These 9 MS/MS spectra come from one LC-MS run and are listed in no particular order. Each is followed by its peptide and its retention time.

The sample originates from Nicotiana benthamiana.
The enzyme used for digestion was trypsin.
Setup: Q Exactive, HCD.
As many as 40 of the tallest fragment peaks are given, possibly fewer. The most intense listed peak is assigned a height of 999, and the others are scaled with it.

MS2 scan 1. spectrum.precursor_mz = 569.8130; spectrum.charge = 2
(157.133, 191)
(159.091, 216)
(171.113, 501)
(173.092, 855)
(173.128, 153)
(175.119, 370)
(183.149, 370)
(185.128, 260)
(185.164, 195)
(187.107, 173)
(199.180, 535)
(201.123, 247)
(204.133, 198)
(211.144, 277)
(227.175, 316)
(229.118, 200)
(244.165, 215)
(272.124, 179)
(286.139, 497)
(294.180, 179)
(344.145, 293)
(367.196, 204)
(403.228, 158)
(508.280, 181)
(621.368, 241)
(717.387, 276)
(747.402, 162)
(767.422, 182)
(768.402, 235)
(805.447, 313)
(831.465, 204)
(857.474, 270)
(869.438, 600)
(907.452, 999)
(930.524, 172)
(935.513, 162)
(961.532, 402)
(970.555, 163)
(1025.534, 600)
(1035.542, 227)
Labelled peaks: 294.180 [y2+] | 508.280 [y4+] | 621.368 [y5+] | 768.402 [y6+] | 869.438 [y7+] | 1025.534 [y9+] | 171.113 [b2+] | 805.447 [y7-CH4SO+] | 961.532 [y9-CH4SO+]
Match: IGVTM[Oxidation]LDVFK
Reliability: 0.99
RT: 33.1 min

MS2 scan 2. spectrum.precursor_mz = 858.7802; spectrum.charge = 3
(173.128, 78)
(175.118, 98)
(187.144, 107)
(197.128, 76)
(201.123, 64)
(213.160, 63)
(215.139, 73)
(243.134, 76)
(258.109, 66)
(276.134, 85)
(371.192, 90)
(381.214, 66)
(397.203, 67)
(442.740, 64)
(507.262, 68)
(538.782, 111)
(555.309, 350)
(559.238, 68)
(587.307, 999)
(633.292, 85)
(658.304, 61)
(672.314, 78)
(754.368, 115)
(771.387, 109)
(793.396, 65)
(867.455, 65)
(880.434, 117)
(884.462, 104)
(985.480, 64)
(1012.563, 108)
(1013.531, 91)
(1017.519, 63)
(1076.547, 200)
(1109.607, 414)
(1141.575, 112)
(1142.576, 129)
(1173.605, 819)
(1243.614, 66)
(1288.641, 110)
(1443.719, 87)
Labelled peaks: 175.118 [y1+] | 793.396 [y7+] | 397.203 [y7++] | 880.434 [y8+] | 1076.547 [y10+] | 538.782 [y10++] | 1173.605 [y11+] | 587.307 [y11++] | 215.139 [b2+] | 559.238 [b5+] | 672.314 [b6+] | 771.387 [b7+] | 884.462 [b8+] | 1013.531 [b9+] | 1141.575 [b10+] | 1288.641 [b11+] | 1012.563 [y10-CH4SO+] | 1109.607 [y11-CH4SO+] | 555.309 [y11-CH4SO++] | 197.128 [b2-H2O+] | 754.368 [b7-NH3+] | 867.455 [b8-NH3+] | 187.144 [a2+] | 213.160 [int(LV)] | 243.134 [int(LE)] | 258.109 [int(EQ)] | 276.134 [int(QF)] | 371.192 [int(LEQ)] | 381.214 [int(PPVS)] | 1142.576 [b10+ iso1]
Match: LTDNDLVLEQFLPPVSPM[Oxidation]VAGFR
Reliability: 0.99
RT: 50.8 min

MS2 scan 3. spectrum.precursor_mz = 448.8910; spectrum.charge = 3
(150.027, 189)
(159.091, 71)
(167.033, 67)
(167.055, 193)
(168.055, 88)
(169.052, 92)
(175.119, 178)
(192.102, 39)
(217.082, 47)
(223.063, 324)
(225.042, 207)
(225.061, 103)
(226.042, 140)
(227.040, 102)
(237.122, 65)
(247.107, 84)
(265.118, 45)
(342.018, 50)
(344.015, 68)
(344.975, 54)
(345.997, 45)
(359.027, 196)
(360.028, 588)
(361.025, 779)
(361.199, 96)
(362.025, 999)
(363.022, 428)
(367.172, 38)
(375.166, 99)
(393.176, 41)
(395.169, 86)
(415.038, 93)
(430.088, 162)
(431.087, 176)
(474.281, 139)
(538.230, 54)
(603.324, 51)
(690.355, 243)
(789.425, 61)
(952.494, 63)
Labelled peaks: 175.119 [y1+] | 361.199 [y2+] | 474.281 [y3+] | 603.324 [y4+] | 690.355 [y5+] | 789.425 [y6+] | 952.494 [y7+] | 393.176 [b4+] | 375.166 [b4-H2O+] | 538.230 [b5-H2O+] | 159.091 [immonium W]
Match: GAYTYVSELWR
Reliability: 0.99
RT: 37.6 min

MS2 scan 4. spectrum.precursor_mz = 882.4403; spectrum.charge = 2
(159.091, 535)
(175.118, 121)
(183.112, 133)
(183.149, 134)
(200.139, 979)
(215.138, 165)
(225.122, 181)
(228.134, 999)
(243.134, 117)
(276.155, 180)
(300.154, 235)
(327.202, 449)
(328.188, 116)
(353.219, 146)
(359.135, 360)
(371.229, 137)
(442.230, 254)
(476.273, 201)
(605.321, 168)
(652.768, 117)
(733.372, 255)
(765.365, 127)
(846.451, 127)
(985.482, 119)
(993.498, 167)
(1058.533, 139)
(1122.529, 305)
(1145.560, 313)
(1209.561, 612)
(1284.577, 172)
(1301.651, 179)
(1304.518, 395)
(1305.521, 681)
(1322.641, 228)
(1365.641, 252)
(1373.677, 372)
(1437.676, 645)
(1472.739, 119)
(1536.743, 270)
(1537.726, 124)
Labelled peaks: 276.155 [y2+] | 476.273 [y4+] | 605.321 [y5+] | 733.372 [y6+] | 846.451 [y7+] | 993.498 [y8+] | 1122.529 [y9+] | 1209.561 [y10+] | 1322.641 [y11+] | 1437.676 [y12+] | 1536.743 [y13+] | 228.134 [b2+] | 327.202 [b3+] | 442.230 [b4+] | 371.229 [y3-H2O+] | 1058.533 [y9-CH4SO+] | 1145.560 [y10-CH4SO+] | 1373.677 [y12-CH4SO+] | 1472.739 [y13-CH4SO+] | 200.139 [a2+] | 215.138 [int(IE-CO)] | 225.122 [int(IE-H2O)] | 243.134 [int(IE)] | 328.188 [int(LVD)]
Match: NLVDLSEM[Oxidation]IQESIEK
Reliability: 0.99
RT: 43.8 min

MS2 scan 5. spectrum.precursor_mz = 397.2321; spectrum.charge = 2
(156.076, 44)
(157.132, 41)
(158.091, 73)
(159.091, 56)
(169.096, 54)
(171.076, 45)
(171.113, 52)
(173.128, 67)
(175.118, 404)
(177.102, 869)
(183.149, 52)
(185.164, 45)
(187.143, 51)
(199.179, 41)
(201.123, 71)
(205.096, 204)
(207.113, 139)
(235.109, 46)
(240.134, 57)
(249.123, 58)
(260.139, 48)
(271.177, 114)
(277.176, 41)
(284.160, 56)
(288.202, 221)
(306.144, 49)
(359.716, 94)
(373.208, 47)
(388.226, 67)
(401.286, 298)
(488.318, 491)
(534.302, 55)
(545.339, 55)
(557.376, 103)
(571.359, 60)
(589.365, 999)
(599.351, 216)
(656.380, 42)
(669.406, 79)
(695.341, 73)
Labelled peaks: 175.118 [y1+] | 288.202 [y2+] | 401.286 [y3+] | 488.318 [y4+] | 589.365 [y5+] | 205.096 [b2+] | 306.144 [b3+] | 158.091 [y1-NH3+] | 271.177 [y2-NH3+] | 571.359 [y5-H2O+] | 359.716 [y6-H2O++] | 177.102 [a2+] | 388.226 [precursor-H2O++] | 173.128 [int(SI-CO)] | 201.123 [int(SI)] | 249.123 [int(FT)]
Match: GFTSILR
Reliability: 0.99
RT: 24.9 min

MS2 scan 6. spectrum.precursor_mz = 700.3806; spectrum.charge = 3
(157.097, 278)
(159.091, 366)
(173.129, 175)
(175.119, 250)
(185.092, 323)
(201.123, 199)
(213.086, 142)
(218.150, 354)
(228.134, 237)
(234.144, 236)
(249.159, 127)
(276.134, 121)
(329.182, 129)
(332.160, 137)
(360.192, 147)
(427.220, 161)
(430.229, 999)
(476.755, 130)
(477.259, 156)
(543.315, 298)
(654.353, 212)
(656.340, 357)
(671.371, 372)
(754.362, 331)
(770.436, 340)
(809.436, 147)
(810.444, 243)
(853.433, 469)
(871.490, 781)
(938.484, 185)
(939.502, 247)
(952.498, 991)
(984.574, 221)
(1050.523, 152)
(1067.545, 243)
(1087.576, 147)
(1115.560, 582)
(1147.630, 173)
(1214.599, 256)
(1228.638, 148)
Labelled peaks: 218.150 [y2+] | 430.229 [y4+] | 543.315 [y5+] | 671.371 [y6+] | 770.436 [y7+] | 871.490 [y8+] | 984.574 [y9+] | 1147.630 [y10+] | 754.362 [b6+] | 853.433 [b7+] | 427.220 [b7++] | 952.498 [b8+] | 476.755 [b8++] | 1115.560 [b9+] | 1228.638 [b10+] | 201.123 [y2-NH3+] | 654.353 [y6-NH3+] | 656.340 [b11-H2O++] | 185.092 [int(PD-CO)] | 213.086 [int(PD)] | 228.134 [int(VQ)] | 329.182 [int(TVQ)] | 159.091 [immonium W] | 477.259 [b8++ iso1]
Match: WAQRPDVVYLTVQLPDAK
Reliability: 0.99
RT: 37.6 min

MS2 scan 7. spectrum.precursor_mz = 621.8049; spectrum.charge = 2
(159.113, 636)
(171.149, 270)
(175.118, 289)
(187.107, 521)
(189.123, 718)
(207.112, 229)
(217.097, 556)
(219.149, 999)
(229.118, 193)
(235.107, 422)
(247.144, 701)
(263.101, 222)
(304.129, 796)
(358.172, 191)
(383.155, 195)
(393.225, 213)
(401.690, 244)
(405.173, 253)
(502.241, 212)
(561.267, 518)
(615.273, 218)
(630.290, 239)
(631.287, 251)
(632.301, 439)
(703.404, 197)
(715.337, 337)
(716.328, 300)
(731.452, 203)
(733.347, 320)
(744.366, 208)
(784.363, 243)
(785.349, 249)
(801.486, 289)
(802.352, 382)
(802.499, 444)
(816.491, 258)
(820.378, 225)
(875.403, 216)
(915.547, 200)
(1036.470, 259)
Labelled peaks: 189.123 [y2+] | 247.144 [b2+] | 561.267 [b5+] | 632.301 [b6+] | 733.347 [b7+] | 820.378 [b8+] | 358.172 [b3-H2O+] | 615.273 [b6-NH3+] | 715.337 [b7-H2O+] | 716.328 [b7-NH3+] | 1036.470 [b10-H2O+] | 219.149 [a2+]
Match: FVENAATSFSVA
Reliability: 0.99
Probably mixed in: FDEGLTEAQMIEHMSK, charge 3, m/z 622.62; its peaks: 263.101 [b2+] | 502.241 [y4+] | 631.287 [y5+] | 744.366 [y6+] | 875.403 [y7+]
RT: 32.4 min

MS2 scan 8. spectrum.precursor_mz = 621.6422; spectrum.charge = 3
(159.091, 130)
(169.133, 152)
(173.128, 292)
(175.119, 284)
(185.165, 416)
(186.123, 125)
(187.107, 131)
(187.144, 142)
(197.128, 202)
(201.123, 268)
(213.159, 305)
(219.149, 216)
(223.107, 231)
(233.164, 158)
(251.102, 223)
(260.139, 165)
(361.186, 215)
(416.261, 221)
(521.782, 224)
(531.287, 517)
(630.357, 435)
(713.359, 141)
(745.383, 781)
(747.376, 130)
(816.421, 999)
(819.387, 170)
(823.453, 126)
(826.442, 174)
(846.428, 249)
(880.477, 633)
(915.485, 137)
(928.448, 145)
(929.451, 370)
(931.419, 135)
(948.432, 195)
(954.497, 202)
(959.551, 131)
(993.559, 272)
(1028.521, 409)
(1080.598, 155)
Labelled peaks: 175.119 [y1+] | 416.261 [y3+] | 531.287 [y4+] | 630.357 [y5+] | 745.383 [y6+] | 816.421 [y7+] | 915.485 [y8+] | 361.186 [b3+] | 819.387 [b7+] | 948.432 [b8+] | 219.149 [a2+]
Match: FVNLTEDEVADVDQLR
Reliability: 0.99
Probably mixed in: YSIGSFELLSK, charge 2, m/z 622.33; its peaks: 251.102 [b2+] | 823.453 [y7+] | 880.477 [y8+] | 993.559 [y9+] | 1080.598 [y10+]
RT: 36.4 min

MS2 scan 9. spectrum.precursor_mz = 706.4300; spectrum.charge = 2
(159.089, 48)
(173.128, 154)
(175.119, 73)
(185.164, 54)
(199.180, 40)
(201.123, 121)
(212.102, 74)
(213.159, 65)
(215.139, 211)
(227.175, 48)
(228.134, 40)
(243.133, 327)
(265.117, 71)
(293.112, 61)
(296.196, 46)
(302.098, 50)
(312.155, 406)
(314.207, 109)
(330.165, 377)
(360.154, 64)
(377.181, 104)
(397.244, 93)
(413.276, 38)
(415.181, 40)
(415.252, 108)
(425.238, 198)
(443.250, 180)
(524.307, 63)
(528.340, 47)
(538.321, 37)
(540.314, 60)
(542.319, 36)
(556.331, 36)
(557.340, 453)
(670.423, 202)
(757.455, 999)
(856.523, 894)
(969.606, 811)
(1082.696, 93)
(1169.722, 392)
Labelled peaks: 175.119 [y1+] | 557.340 [y5+] | 670.423 [y6+] | 757.455 [y7+] | 856.523 [y8+] | 969.606 [y9+] | 1082.696 [y10+] | 1169.722 [y11+] | 243.133 [b2+] | 330.165 [b3+] | 443.250 [b4+] | 556.331 [b5+] | 540.314 [y5-NH3+] | 312.155 [b3-H2O+] | 425.238 [b4-H2O+] | 538.321 [b5-H2O+] | 215.139 [a2+] | 415.252 [a4+] | 528.340 [a5+] | 173.128 [int(SI-CO)] | 185.164 [int(LV-CO)] | 199.180 [int(IL-CO)] | 201.123 [int(SI)] | 213.159 [int(LV)] | 227.175 [int(IL)] | 296.196 [int(SIL-H2O)] | 314.207 [int(SIL)] | 397.244 [int(VSLP)] | 413.276 [int(SILV)]
Match: IESILVSLPLTAR
Reliability: 0.99
RT: 40.0 min